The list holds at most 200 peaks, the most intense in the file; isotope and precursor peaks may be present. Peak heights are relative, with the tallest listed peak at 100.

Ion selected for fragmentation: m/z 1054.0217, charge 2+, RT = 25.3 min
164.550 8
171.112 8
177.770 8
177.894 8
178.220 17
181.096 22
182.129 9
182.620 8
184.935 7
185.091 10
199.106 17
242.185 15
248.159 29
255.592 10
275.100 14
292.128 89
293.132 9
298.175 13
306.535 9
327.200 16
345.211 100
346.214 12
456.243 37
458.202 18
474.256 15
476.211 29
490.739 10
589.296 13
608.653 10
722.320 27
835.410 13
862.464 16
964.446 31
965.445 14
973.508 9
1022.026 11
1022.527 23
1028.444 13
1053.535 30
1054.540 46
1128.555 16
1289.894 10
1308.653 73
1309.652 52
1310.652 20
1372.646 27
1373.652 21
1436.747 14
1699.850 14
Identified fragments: 248.159 is y2 +TK | 345.211 is y3 +P | 474.256 is y4 +E | 862.464 is y7 +QFI | 1128.555 is y9 +HE | 1372.646 is y11 +PM(ox) | 292.128 is b2 +YQ | 327.200 is y3-H2O | 456.243 is y4-H2O | 1308.653 is y11-CH4SO | 1436.747 is y12-CH4SO | 275.100 is b2-NH3 | 476.211 is b4-H2O | 589.296 is b5-H2O | 1309.652 is b11-CH4SO | 1022.026 is p-CH4SO^2 | 171.112 is PT-CO internal | 181.096 is PT-H2O internal | 199.106 is PT internal | 242.185 is LK internal | 293.132 is b2 13C | 346.214 is y3 13C | 1022.527 is p-CH4SO^2 13C | 1310.652 is b11-CH4SO 13C | 1373.652 is y11 13C
Top candidate: YQTTLKPM(ox)HEQFIEPTK - 0.90
PTMs: oxidation on M8
Elemental formula: C95H147N23O29S
Calculated mass: 2106.0456 Da
Precursor error: -7.9 ppm
Cleavages seen: 7 of 16
Species: Flavobacterium johnsoniae
Measured neutral mass: 2106.029 Da

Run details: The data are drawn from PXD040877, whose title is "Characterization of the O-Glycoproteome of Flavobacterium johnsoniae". Organism: Flavobacterium johnsoniae UW101. Recorded for this sample: strain: UW101; material: soluble fraction; extract: SDS-PAGE gel bands, trypsin digest. Proteolysis was carried out with trypsin. The instrument was Orbitrap Fusion Lumos.